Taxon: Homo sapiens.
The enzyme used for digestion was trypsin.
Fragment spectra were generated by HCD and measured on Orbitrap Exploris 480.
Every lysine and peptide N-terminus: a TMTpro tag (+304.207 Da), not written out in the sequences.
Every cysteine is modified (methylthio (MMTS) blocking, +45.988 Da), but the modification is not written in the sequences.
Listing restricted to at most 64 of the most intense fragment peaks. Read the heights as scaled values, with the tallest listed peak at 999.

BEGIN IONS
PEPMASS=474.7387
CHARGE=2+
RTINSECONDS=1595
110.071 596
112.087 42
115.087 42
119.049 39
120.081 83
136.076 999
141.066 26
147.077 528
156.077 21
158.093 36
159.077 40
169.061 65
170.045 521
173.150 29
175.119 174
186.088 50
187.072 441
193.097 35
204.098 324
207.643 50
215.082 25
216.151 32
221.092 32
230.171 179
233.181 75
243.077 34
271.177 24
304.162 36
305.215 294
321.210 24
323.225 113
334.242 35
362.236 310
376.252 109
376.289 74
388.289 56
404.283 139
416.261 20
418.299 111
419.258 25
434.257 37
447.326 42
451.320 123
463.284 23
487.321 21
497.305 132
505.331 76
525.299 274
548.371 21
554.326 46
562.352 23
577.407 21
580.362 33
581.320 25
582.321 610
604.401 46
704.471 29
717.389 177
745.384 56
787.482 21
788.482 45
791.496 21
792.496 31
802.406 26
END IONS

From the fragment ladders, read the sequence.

Precursor m/z 474.7387, charge 2+, neutral mass 947.463 Da.

For the b series, read from the N-terminus and start from a proton (1.007):
b1 362.236: +361.229 = G with the terminal +304.21
b2 419.258: +57.022 = G
b3 582.321: +163.063 = Y
b4 745.384: +163.063 = Y
b5 802.406: +57.022 = G
The gap from the last b ion to the whole peptide (MH+, less water) is 128.05, which corresponds to a gap that fits Q, or A + G (order open)

What the steps support is GGYYG{128.05}; they leave the rest open.

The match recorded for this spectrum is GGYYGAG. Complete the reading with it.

128.05: AG, 128.059 by calculation
The whole peptide comes to 947.467 Da, against 947.463 measured.

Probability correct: 90%
Annotation:
ion	m/z
Y immonium	136.076
y_2	147.077
y_3-H2O	186.088
y_3	204.098
cleaved tag	305.215
a_1	334.242
b_1	362.236
b_2	419.258
a_3	554.326
b_3	582.321
a_4	717.389
b_4	745.384
b_5	802.406